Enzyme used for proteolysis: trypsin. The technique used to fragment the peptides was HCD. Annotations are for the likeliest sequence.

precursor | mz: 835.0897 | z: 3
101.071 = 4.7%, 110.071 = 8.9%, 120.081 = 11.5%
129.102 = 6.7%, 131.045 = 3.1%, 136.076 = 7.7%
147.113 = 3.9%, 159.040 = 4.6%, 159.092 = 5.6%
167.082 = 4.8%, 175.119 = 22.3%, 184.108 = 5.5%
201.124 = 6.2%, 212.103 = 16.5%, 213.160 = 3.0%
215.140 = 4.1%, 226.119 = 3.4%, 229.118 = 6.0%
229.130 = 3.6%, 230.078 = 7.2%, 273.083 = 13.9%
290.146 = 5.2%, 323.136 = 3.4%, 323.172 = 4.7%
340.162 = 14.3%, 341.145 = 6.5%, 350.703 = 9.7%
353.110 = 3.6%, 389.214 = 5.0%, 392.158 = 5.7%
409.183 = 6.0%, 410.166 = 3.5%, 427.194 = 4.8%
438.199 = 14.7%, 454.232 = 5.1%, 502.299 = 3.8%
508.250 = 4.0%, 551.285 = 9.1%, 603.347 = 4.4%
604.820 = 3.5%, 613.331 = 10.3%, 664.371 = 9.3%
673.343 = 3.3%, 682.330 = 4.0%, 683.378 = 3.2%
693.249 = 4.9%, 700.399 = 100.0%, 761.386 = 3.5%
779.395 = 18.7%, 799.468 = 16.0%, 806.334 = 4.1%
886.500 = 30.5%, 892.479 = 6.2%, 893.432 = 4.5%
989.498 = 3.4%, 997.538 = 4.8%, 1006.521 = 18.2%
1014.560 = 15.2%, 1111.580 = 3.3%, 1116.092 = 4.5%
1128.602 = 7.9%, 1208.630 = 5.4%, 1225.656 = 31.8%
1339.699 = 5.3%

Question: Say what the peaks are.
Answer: 101.071 (immonium Q); 131.045 (a1); 159.040 (b1); 175.119 (y1); 184.108 (int NP-CO); 201.124 (int DL-CO); 212.103 (int NP); 213.160 (int LV); 215.140 (int TL); 226.119 (int PQ); 229.118 (int DL); 273.083 (b2); 290.146 (y2); 323.172 (int PPQ); 340.162 (int PNQ); 341.145 (int PQD); 350.703 (y6 2+); 353.110 (b3-NH3); 389.214 (y3); 427.194 (int PNQS); 438.199 (int PPQD); 454.232 (int PQDL); 502.299 (y4); 551.285 (int PPQDL); 603.347 (y5); 604.820 (y11-NH3 2+); 613.331 (y11 2+); 664.371 (int PPQDLI); 683.378 (y6-NH3); 693.249 (b6-NH3); 700.399 (y6); 799.468 (y7); 806.334 (b7-NH3); 886.500 (y8); 997.538 (y9-NH3); 1014.560 (y9); 1111.580 (y10-NH3); 1116.092 (y20 2+); 1128.602 (y10); 1208.630 (y11-NH3); 1225.656 (y11); 1339.699 (y12)

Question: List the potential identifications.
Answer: [+43.0058]-DNPPQDLIDLNPNQSVPTLVDR [0.85]

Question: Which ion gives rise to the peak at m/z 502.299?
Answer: m/z 502.299 corresponds to y4, i.e. the last 4 residues (LVDR), charge 1+.

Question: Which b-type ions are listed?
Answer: b1 and b2.